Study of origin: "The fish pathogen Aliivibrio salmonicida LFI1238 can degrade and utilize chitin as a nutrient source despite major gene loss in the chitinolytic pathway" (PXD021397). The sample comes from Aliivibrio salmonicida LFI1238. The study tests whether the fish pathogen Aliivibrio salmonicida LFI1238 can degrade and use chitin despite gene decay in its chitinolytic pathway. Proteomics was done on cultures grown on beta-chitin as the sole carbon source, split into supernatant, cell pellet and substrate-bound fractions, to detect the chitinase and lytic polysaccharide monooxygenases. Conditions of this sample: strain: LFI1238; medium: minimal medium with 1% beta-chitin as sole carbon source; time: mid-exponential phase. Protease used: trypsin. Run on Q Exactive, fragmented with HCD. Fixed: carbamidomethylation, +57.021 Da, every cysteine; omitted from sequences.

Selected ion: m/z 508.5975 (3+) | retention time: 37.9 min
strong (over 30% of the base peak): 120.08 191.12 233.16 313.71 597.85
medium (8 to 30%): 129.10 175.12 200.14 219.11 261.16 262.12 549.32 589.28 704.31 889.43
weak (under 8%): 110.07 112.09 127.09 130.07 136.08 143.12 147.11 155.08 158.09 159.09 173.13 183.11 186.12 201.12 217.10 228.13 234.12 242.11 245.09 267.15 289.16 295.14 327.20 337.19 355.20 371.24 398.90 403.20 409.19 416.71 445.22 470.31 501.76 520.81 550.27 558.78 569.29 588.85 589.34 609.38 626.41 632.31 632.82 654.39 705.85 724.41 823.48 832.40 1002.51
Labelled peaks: 175.12 is y1 +R | 289.16 is y3 +GG | 403.20 is y4 +N | 589.28 is y5 +W | 295.14 is y5^2+ | 704.31 is y6 +D | 832.40 is y7 +K | 416.71 is y7^2+ | 889.43 is y8 +G | 445.22 is y8^2+ | 1002.51 is y9 +I | 501.76 is y9^2+ | 558.78 is y10^2+ +N | 632.31 is y11^2+ +F | 705.85 is y12^2+ +F | 261.16 is b2 +LF | 158.09 is y1-NH3 | 550.27 is y10-NH3^2+ | 233.16 is a2 | 186.12 is int. GK | 200.14 is int. NI-CO | 228.13 is int. NI | 234.12 is int. FN-CO | 262.12 is int. FN | 409.19 is int. FFN | 112.09 is imm R-NH3 | 120.08 is imm F | 159.09 is imm W | 632.82 is y11^2+ isotope
Best match: LFFNIGKDWNGGR [0.99]
Mass error: +1.7 ppm
Explained intensity: 54%
Cleavages seen: 11 of 12
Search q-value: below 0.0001
Protein: Extracellular protein (VSAL_II0252, B6EQM9)
Neutral mass: 1522.771 Da
Residues the ladder does not order: none